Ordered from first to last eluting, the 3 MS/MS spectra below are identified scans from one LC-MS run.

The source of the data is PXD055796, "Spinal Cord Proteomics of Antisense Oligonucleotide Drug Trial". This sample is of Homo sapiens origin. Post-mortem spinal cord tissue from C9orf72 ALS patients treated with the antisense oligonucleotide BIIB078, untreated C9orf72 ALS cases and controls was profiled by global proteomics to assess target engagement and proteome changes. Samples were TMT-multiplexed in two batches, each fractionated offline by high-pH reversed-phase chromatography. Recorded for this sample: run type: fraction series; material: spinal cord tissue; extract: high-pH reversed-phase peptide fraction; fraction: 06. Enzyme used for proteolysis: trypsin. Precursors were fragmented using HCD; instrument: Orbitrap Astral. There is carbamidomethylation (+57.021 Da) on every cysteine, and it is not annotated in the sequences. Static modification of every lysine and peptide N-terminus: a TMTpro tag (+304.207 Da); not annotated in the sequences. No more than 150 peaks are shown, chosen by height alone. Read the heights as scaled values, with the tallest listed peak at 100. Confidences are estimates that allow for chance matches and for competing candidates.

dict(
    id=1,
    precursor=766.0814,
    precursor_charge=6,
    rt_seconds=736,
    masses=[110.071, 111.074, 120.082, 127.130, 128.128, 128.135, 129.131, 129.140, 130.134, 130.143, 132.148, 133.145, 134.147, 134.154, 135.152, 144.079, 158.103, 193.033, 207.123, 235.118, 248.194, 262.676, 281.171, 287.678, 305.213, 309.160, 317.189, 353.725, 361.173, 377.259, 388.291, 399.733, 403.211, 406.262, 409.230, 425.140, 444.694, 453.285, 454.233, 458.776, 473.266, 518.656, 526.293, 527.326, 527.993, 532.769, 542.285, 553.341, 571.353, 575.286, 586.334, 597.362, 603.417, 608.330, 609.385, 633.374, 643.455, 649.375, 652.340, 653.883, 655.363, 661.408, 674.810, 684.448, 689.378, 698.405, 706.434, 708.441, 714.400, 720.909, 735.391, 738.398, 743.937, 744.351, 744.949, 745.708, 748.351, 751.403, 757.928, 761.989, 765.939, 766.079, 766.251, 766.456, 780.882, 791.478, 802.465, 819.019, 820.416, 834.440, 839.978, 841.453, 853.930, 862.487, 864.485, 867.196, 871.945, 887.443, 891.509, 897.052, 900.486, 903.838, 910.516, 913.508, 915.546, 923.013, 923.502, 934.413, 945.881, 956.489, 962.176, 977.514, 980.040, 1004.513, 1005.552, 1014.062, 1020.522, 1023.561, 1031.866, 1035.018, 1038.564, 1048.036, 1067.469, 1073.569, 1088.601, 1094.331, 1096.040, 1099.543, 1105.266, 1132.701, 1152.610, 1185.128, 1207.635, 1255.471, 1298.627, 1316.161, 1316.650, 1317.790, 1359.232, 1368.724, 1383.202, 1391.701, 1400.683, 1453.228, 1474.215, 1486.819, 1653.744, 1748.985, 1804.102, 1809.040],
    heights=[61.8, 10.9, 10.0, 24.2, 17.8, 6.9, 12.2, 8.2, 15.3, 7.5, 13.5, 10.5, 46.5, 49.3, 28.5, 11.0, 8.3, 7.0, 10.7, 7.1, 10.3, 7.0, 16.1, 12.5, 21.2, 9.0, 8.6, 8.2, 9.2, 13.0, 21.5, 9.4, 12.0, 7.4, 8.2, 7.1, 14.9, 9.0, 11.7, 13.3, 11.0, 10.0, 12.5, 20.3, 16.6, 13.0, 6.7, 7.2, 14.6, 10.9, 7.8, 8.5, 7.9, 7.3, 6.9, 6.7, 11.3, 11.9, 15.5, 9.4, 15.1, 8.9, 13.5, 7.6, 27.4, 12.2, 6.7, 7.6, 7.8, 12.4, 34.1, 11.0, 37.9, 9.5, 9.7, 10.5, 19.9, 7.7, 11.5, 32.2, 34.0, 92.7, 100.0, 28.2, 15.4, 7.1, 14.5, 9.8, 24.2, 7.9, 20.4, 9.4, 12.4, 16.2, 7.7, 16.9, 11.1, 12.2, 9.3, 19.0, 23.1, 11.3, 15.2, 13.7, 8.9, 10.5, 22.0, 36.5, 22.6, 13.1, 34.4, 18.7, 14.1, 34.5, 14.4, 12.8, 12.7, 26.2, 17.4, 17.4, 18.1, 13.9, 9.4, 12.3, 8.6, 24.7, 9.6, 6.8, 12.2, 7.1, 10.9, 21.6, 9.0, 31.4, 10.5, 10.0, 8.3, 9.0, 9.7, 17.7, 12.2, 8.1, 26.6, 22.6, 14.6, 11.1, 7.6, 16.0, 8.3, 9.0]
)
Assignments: 571.353: y5, 913.508: y8 +VQD, 977.514: y17(2+), 1035.018: y18(2+) +D, 1099.543: y19(2+) +E, 1400.683: y25(2+), 406.262: b1 +T, 689.378: b4 +APD, 802.465: b5 +L, 915.546: b6 +L, 791.478: b9(2+) +PHK, 527.993: b9(3+), 1038.564: b23(3+), 1105.266: b25(3+) +LS, 553.341: y5-H2O, 1391.701: y25-H2O(2+), 766.079: prec(6+), 110.071: Imm-H, 120.082: Imm-F, 305.213: cleaved tag, 127.130: tag reporter, 128.128: tag reporter, 128.135: tag reporter, 129.131: tag reporter, 129.140: tag reporter, 130.134: tag reporter, 130.143: tag reporter, 132.148: tag reporter, 133.145: tag reporter, 134.147: tag reporter, 134.154: tag reporter, 135.152: tag reporter, 111.074: Imm-H 13C, 766.251: prec(6+) 13C
Match: TAPDLLPHKPLPASAYIEDGRFDLSMPHVQDPSLVR - 90%

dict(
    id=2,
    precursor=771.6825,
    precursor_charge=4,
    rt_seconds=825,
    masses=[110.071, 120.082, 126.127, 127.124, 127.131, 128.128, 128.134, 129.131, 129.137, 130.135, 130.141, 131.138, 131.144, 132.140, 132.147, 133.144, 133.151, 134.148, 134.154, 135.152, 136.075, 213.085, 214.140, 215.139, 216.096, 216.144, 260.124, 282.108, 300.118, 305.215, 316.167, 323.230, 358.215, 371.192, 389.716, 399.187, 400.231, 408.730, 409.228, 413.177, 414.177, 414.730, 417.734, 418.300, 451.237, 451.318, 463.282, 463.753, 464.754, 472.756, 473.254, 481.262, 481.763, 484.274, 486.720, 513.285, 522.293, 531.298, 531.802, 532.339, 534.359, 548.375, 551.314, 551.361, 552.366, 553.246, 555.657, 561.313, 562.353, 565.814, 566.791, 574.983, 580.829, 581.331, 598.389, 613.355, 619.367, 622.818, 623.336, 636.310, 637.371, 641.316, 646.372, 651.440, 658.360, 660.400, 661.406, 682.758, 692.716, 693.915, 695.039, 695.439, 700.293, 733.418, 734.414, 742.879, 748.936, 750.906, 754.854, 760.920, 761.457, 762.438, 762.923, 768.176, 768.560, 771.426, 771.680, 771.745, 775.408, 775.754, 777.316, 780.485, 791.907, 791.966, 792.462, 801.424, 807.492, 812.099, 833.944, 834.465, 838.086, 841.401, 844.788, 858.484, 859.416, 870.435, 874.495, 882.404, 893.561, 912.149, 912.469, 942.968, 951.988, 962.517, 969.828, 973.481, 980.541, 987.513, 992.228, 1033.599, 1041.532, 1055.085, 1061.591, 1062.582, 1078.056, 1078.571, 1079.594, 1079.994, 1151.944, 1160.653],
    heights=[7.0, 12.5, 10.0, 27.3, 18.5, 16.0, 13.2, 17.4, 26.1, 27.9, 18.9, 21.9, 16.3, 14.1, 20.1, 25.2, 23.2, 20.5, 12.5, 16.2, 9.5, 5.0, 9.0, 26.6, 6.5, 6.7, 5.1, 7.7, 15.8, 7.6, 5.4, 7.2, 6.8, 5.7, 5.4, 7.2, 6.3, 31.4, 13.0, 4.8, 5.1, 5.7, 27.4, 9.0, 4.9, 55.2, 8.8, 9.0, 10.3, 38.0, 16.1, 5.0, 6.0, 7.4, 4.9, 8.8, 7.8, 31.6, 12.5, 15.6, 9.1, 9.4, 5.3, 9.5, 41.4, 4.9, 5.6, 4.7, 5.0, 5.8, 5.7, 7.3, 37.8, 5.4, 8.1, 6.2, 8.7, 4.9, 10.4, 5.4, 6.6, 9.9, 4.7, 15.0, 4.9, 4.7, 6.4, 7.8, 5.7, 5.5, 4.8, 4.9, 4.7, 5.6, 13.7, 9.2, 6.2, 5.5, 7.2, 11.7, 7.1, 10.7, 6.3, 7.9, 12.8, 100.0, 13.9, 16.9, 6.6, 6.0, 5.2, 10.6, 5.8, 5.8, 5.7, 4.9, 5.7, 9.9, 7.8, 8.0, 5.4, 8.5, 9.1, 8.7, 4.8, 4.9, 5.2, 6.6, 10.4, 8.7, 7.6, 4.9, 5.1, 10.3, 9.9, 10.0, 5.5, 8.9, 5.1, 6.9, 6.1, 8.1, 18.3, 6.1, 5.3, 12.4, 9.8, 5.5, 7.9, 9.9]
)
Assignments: 451.318: y1 +K, 552.366: y2 +T, 651.440: y3 +V, 780.485: y4 +E, 893.561: y5 +L, 646.372: y9(2+), 418.300: b1 +L, 532.339: b2 +N, 619.367: b3 +S, 733.418: b4 +N, 834.465: b5 +T, 962.517: b6 +Q, 1061.591: b7 +V, 1160.653: b8 +V, 534.359: y2-H2O, 637.371: y9-H2O(2+), 1033.599: a7, 771.680: prec(4+), 260.124: SAT internal, 282.108: PSD-H2O internal, 300.118: PSD internal, 399.187: PSDV internal, 641.316: PSDVLE internal, 305.215: cleaved tag, 126.127: tag reporter, 127.124: tag reporter, 127.131: tag reporter, 128.128: tag reporter, 128.134: tag reporter, 129.131: tag reporter, 129.137: tag reporter, 130.135: tag reporter, 130.141: tag reporter, 131.138: tag reporter, 131.144: tag reporter, 132.140: tag reporter, 132.147: tag reporter, 133.144: tag reporter, 133.151: tag reporter, 134.148: tag reporter, 134.154: tag reporter, 135.152: tag reporter
Match: LNSNTQVVLLSATM(ox)PSDVLEVTK - 99%

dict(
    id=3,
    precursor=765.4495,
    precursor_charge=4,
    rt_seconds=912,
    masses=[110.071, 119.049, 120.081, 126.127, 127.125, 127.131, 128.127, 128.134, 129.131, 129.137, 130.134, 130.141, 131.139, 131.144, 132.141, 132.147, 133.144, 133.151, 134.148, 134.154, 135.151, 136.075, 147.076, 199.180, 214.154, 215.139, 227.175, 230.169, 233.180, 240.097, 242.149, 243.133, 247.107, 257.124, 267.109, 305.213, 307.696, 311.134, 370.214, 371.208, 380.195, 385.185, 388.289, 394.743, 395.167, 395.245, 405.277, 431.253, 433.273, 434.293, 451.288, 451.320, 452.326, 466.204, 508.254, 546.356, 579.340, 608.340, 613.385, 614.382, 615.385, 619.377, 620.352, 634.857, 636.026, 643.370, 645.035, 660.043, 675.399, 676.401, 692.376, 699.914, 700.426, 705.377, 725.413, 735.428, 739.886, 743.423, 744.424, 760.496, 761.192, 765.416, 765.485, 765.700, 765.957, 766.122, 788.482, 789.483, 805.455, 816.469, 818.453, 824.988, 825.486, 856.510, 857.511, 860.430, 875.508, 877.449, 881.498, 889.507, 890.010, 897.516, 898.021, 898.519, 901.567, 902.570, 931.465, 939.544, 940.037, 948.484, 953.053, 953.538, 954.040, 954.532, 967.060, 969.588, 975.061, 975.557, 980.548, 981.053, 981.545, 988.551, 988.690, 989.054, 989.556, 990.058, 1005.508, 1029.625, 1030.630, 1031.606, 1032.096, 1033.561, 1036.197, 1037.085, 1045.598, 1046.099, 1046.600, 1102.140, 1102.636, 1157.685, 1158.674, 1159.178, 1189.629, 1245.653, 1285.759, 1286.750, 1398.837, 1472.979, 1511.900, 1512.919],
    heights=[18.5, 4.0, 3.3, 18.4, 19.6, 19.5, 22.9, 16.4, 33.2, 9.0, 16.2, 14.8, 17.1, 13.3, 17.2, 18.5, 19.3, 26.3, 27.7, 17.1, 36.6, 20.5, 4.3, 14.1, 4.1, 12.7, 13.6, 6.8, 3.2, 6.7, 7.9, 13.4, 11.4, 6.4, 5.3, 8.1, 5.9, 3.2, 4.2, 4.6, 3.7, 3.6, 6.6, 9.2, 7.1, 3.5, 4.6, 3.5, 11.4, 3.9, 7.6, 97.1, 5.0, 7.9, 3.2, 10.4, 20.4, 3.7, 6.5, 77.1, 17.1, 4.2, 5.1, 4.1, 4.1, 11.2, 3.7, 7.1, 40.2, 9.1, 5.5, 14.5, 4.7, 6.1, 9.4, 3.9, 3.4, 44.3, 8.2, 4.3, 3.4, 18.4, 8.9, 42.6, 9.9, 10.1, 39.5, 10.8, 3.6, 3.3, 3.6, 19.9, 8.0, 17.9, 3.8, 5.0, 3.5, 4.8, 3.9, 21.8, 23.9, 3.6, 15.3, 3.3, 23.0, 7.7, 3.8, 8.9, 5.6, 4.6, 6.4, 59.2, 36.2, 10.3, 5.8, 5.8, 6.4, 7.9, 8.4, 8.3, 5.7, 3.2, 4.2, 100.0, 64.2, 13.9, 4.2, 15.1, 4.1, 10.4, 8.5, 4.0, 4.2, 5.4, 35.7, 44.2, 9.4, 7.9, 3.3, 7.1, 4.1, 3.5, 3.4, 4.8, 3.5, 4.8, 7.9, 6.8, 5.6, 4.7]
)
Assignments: 451.320: y1 +K, 614.382: y2 +Y, 307.696: y2(2+), 743.423: y3 +E, 856.510: y4 +L, 969.588: y5 +L, 433.273: b1 +Q, 546.356: b2 +L, 675.399: b3 +E, 788.482: b4 +I, 901.567: b5 +L, 1029.625: b6 +Q, 1157.685: b7 +Q, 1398.837: b9 +QL, 1511.900: b10 +L, 824.988: b11(2+) +H, 889.507: b12(2+) +E, 953.538: b13(2+) +Q, 989.054: b14(2+) +A, 1045.598: b15(2+) +L, 1102.140: b16(2+) +L, 434.293: y1-NH3, 725.413: y3-H2O, 816.469: b11-NH3(2+), 980.548: b14-NH3(2+), 1037.085: b15-NH3(2+), 405.277: a1, 761.192: prec-NH3(4+), 199.180: IL-CO internal, 214.154: LQ-CO internal, 215.139: LE-CO internal, 227.175: IL internal, 242.149: LQ internal, 243.133: LE internal, 257.124: QQ internal, 267.109: HE internal, 380.195: LHE internal, 385.185: QQQ internal, 395.167: HEQ internal, 466.204: HEQA internal, 508.254: LHEQ internal, 110.071: Imm-H, 136.075: Imm-Y, 305.213: cleaved tag, 126.127: tag reporter, 127.125: tag reporter, 127.131: tag reporter, 128.127: tag reporter, 128.134: tag reporter, 129.131: tag reporter, 129.137: tag reporter, 130.134: tag reporter, 130.141: tag reporter, 131.139: tag reporter, 131.144: tag reporter, 132.141: tag reporter, 132.147: tag reporter, 133.144: tag reporter, 133.151: tag reporter, 134.148: tag reporter, 134.154: tag reporter, 135.151: tag reporter, 452.326: y1 13C, 615.385: y2 13C, 676.401: b3 13C, 744.424: y3 13C, 789.483: b4 13C, 825.486: b11(2+) 13C, 857.511: y4 13C, 890.010: b12(2+) 13C, 902.570: b5 13C, 954.040: b13(2+) 13C, 981.053: b14-NH3(2+) 13C, 989.556: b14(2+) 13C, 990.058: b14(2+) 13C2, 1030.630: b6 13C, 1046.099: b15(2+) 13C, 1046.600: b15(2+) 13C2, 1102.636: b16(2+) 13C
Match: QLEILQQQLLHEQALLLEYK - 99%